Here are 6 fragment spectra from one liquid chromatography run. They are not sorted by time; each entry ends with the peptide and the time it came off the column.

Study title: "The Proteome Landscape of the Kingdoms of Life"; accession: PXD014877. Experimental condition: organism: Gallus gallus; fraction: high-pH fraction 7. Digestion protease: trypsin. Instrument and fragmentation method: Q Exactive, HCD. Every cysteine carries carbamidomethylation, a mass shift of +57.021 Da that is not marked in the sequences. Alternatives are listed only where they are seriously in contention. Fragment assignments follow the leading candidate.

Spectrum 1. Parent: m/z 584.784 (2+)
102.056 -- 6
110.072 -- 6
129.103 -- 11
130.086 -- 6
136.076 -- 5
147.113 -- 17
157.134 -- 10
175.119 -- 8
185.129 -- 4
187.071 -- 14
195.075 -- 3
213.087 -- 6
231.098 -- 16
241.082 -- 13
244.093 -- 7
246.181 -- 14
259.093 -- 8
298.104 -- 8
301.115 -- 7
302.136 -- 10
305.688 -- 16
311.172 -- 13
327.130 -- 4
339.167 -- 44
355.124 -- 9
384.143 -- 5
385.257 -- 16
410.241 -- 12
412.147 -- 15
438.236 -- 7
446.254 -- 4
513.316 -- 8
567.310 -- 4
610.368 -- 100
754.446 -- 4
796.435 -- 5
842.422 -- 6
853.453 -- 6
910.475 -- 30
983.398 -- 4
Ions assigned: y1 +R = 175.119; y3 +PL = 385.257; y5 +GA = 513.316; y6 +P = 610.368; y6(2+) = 305.688; y8 +GQ[+0.9840] = 796.435; y9 +G = 853.453; y10 +G = 910.475; b2 +EE = 259.093; b2-H2O = 241.082; b3-H2O = 298.104; b4-H2O = 355.124; b5-H2O = 412.147; a1 = 102.056; a2 = 231.098; internal-EG = 187.071; internal-EGG = 244.093; internal-EGGG = 301.115
Leading candidate: EEGGGQ[+0.9840]PGAPLR
Confidence in the match: confident
RT (min): 47.1

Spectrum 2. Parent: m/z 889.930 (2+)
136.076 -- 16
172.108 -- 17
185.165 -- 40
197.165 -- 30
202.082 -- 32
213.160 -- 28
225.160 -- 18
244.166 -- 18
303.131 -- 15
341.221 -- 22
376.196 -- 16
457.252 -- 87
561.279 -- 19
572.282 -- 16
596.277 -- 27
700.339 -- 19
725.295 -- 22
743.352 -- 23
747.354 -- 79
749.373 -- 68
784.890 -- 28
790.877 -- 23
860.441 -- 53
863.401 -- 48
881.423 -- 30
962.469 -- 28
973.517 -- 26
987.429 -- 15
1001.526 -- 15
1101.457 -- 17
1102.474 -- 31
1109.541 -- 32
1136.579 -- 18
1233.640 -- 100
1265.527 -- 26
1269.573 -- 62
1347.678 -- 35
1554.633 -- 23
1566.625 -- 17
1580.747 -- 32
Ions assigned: y5 = 561.279; y6 +W = 747.354; y7 +I = 860.441; y8 +L = 973.517; y9 +Y = 1136.579; y10 +P = 1233.640; y11 +N = 1347.678; b2 +SN = 202.082; b3 +T = 303.131; precursor-NH3(2+) = 881.423; imm. Y = 136.076
Leading candidate: SNTENPYLIWNNGTR
Confidence in the match: confident
RT (min): 118.6

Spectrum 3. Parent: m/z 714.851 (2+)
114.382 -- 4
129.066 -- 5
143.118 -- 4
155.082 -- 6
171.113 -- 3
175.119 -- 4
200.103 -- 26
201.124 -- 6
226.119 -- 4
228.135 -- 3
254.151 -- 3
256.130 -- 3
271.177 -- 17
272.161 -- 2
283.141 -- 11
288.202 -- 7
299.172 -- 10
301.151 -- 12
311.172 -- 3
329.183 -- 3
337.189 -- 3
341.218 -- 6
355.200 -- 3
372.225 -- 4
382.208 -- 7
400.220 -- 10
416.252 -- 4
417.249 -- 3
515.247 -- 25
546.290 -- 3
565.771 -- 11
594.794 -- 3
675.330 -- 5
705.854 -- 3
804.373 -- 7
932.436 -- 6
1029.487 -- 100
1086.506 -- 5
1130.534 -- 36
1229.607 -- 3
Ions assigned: y1 +R = 175.119; y2 +L = 288.202; y3 +E = 417.249; y4 +E = 546.290; y5 +E = 675.330; y6 +E = 804.373; y7 +Q = 932.436; y8 +P = 1029.487; y8(2+) = 515.247; y9 +T = 1130.534; y9(2+) = 565.771; y10 +V = 1229.607; b2 +AG = 129.066; b3 +A = 200.103; b4 +V = 299.172; b5 +T = 400.220; y2-NH3 = 271.177; b5-H2O = 382.208; a5 = 372.225; precursor-H2O(2+) = 705.854; internal-AV-CO = 143.118; internal-AV = 171.113; internal-VT = 201.124; internal-PQ = 226.119; internal-GAV = 228.135; internal-AVT-H2O = 254.151; internal-AVT = 272.161; internal-GAVT = 329.183
Leading candidate: AGAVTPQEEEELR
Confidence in the match: confident
RT (min): 64.2

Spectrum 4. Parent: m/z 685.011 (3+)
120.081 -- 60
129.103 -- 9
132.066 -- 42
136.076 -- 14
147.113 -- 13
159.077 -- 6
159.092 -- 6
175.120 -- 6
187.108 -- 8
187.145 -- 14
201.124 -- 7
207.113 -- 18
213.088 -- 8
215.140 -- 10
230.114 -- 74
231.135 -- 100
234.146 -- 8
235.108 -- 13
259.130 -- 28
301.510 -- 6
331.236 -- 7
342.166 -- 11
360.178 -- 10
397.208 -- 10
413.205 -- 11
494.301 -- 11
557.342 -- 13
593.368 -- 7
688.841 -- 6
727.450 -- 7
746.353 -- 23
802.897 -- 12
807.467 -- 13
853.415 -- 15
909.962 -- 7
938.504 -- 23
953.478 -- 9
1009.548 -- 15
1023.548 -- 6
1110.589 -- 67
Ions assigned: y1 +K = 147.113; y2 +S = 234.146; y3 +Y = 397.208; y9 = 1023.548; y12(2+) +TDH = 688.841; y13(2+) +N[+0.9840] = 746.353; y14(2+) +L = 802.897; y15(2+) +T = 853.415; y16(2+) +L = 909.962; y17(2+) +S = 953.478; b2 +FS = 235.108; y1-H2O = 129.103; a2 = 207.113; imm. F = 120.081; imm. Y = 136.076
Leading candidate: FSLTLN[+0.9840]TDHGDILLDYSK
Confidence in the match: confident
RT (min): 171.8

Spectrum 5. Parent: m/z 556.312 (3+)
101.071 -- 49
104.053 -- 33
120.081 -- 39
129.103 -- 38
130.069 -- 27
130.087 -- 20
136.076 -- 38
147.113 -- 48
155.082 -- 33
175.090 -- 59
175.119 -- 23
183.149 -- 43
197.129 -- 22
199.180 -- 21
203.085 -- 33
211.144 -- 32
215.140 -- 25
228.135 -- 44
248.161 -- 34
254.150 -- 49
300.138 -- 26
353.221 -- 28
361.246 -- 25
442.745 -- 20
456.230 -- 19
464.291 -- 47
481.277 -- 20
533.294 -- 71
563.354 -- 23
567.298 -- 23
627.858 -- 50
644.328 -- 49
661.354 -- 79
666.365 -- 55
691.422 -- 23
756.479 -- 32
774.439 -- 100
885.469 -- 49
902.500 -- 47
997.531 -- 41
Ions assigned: y1 +K = 147.113; y2 +T = 248.161; y3 +I = 361.246; y5 +GD = 533.294; y6 +Q = 661.354; y7 +I = 774.439; y8 +Q = 902.500; y12(2+) = 627.858; b2 +MA = 203.085; b3 +P = 300.138; b6 +LPG = 567.298; b7 +V = 666.365; y1-H2O = 129.103; y1-NH3 = 130.087; y6-NH3 = 644.328; y8-NH3 = 885.469; y8-H2O(2+) = 442.745; a2 = 175.090; internal-PG = 155.082; internal-PL-CO = 183.149; internal-IT-H2O = 197.129; internal-PL = 211.144; internal-IT = 215.140; internal-VQ = 228.135; internal-PGV = 254.150; internal-PGVV = 353.221; internal-PLPGV = 464.291; internal-PGVVQ = 481.277; internal-PLPGVV = 563.354; imm. Q = 101.071; imm. M = 104.053
Leading candidate: MAPLPGVVQIQGDITK
Confidence in the match: confident
RT (min): 151.1

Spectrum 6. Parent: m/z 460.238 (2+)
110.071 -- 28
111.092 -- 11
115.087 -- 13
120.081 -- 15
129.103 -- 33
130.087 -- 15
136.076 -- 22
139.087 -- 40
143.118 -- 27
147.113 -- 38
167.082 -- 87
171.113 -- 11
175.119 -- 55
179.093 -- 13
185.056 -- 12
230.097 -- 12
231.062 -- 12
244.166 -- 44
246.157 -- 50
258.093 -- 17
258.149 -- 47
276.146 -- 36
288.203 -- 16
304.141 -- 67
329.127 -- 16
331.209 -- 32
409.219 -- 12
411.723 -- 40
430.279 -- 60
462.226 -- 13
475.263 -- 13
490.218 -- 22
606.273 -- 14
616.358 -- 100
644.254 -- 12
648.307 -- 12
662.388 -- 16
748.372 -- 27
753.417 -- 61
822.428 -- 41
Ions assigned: y1 +K = 147.113; y2 +P = 244.166; y6 = 662.388; y7 +C = 822.428; b2 +PC = 258.093; b3 +A = 329.127; y1-H2O = 129.103; y1-NH3 = 130.087; a2 = 230.097; imm. Y = 136.076
Leading candidate: PCALYAPK
Confidence in the match: confident
RT (min): 55.9